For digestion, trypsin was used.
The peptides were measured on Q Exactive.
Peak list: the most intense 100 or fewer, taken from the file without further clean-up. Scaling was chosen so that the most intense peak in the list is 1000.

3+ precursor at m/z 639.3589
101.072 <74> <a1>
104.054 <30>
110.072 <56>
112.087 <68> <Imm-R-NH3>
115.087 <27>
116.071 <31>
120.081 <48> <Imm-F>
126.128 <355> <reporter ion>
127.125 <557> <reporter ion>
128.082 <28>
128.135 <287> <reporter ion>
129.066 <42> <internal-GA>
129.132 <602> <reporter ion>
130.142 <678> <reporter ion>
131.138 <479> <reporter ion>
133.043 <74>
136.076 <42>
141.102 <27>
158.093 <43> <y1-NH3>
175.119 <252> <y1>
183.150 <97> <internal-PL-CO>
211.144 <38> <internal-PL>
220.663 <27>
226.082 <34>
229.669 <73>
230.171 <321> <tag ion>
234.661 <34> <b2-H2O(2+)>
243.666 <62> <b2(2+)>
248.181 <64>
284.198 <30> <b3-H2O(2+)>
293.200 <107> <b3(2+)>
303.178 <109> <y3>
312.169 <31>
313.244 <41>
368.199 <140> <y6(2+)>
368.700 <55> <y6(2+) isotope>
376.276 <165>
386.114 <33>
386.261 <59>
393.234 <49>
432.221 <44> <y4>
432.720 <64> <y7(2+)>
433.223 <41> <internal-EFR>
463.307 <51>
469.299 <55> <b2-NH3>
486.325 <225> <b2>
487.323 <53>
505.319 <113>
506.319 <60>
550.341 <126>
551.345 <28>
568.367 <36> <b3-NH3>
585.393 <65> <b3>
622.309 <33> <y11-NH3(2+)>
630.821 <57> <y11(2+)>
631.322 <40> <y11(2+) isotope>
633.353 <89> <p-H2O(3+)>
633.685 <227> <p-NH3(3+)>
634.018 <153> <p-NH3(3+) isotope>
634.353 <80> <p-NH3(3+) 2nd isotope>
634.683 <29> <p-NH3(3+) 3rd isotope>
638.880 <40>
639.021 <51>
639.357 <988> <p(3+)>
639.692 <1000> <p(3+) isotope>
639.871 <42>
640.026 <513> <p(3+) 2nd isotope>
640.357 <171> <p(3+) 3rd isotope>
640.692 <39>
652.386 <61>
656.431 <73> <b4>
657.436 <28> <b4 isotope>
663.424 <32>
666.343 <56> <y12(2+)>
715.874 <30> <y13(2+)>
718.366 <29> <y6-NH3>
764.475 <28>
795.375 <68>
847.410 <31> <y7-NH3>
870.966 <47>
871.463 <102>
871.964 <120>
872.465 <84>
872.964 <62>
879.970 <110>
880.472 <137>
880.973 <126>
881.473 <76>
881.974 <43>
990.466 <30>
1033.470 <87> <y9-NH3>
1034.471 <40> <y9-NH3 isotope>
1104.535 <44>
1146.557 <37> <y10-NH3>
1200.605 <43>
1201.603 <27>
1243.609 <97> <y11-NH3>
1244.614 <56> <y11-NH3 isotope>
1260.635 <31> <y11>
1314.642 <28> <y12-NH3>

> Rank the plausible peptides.
* QK[+229.1629]VAPLGEEFREGAR: almost certain, 99%